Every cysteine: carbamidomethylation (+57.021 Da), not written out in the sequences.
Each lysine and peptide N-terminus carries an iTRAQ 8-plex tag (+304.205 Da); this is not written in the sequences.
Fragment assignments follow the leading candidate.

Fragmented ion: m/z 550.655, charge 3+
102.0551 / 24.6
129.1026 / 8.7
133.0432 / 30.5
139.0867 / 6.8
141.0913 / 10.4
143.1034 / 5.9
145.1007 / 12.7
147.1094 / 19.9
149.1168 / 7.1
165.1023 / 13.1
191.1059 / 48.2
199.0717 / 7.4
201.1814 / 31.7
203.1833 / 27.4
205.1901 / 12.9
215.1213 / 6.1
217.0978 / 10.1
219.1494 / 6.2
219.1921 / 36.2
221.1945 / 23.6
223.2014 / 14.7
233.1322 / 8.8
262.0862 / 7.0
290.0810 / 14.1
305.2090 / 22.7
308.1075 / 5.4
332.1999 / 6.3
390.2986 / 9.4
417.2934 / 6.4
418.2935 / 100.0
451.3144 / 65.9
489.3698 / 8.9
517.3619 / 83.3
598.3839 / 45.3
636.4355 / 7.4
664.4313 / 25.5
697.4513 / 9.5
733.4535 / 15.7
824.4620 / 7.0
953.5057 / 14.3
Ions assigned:
- y1, 451.3144
- y2, 598.3839
- y3, 697.4513
- b1, 418.2935
- b2, 517.3619
- b3, 664.4313
- b4, 824.4620
- b5, 953.5057
- a1, 390.2986
- a2, 489.3698
- a3, 636.4355
- internal CE-CO, 262.0862
- internal CE, 290.0810
- internal FC, 308.1075
- imm. E, 102.0551
- imm. C(cam), 133.0432
- cleaved tag, 305.2090
First choice: LVFCEVFK (confident)
Mods: only the fixed ones
Chemical formula: C64[13C]14H124N16[15N]2O18S
Share of listed intensity explained: 58%
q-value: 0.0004
Neutral mass: 1648.943 Da
Stretches of unproven order: none

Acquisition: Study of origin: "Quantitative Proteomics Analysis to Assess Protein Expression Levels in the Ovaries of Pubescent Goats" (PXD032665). This sample is of Capra hircus origin. Digestion enzyme: trypsin. For these measurements the instrument was Q Exactive HF.